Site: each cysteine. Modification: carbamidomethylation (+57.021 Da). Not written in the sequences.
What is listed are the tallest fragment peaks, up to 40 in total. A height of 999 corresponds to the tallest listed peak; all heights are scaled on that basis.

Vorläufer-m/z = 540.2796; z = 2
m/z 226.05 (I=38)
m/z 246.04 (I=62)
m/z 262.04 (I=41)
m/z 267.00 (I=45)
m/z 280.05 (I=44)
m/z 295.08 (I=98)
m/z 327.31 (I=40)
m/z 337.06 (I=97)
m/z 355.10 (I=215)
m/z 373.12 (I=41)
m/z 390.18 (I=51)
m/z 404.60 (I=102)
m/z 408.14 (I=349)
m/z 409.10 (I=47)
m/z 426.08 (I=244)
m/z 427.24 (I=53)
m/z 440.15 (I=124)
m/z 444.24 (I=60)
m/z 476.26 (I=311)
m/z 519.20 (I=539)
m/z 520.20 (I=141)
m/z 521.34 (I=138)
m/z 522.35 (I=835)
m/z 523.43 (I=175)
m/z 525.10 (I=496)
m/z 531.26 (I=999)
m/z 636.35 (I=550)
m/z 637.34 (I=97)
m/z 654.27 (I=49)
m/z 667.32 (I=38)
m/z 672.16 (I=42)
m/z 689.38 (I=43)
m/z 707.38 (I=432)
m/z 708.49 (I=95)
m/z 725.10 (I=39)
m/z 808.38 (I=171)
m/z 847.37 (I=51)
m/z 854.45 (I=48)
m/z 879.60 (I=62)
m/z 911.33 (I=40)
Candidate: EAATAVEQEK(+4)
Posterior probability: 99%
Competing matches: -
Mass error: +0.2 ppm | Bond coverage: 7 of 9 | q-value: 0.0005 | From protein: BAG family molecular chaperone regulator 2 (BAG2, O95816) | Taxon: Homo sapiens | Neutral mass: 1078.545 Da | Stretches of unproven order: V6-E7, E9-K10
Annotated peaks: y2 = 280.05, b4-18 = 355.10, b4 = 373.12, y3-18 = 390.18, y7(2+) = 404.60, y3 = 408.14, y3 isotope = 409.10, b5-18 = 426.08, b5-18 isotope = 427.24, y8(2+) = 440.15, b5 = 444.24, y9(2+) = 476.26, p-18(2+) = 531.26, y5 = 636.35, y5 isotope = 637.34, b7-18 = 654.27, y6-18 = 689.38, y6 = 707.38, y6 isotope = 708.49, y7 = 808.38, y8 = 879.60, b9-18 = 911.33

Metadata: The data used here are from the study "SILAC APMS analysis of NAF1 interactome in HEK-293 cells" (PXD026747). The sample was taken from Homo sapiens. Experimental condition: strain: Flp-In T-REx 293; material: cells; time: 3 h induction. Proteins were digested with trypsin. MS instrument: LTQ Orbitrap Elite. Fragment m/z values are accurate only to about 0.5.